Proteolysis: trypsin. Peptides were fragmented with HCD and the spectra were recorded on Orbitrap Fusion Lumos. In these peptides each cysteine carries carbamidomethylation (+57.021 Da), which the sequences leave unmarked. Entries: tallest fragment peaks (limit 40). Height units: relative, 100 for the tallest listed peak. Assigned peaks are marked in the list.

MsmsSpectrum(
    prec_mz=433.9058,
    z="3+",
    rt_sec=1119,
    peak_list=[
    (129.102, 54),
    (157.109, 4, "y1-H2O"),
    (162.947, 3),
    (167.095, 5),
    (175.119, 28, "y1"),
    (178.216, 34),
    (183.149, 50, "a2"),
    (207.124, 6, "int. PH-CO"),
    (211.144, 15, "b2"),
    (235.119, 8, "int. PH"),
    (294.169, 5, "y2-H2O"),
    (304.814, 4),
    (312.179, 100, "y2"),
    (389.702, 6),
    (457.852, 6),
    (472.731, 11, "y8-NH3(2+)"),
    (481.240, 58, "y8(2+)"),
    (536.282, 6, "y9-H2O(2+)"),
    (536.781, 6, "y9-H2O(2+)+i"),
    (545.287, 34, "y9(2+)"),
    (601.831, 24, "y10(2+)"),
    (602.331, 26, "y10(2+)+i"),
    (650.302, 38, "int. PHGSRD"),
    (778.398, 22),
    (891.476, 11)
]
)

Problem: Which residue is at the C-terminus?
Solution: Arginine (R).

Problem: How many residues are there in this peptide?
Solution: A total of 11 residues.

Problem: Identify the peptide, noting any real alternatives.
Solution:
* PLKPHGSRDHR: secure, 99%

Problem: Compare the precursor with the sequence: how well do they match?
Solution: By calculation the m/z is 433.9058, which means an error of 0.0 ppm.

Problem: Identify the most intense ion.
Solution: The signal at m/z 312.179 is annotated y2: the last 2 residues (HR), charge 1+.

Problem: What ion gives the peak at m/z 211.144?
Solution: It is b2 at m/z 211.144: the first 2 residues (PL), charge 1+.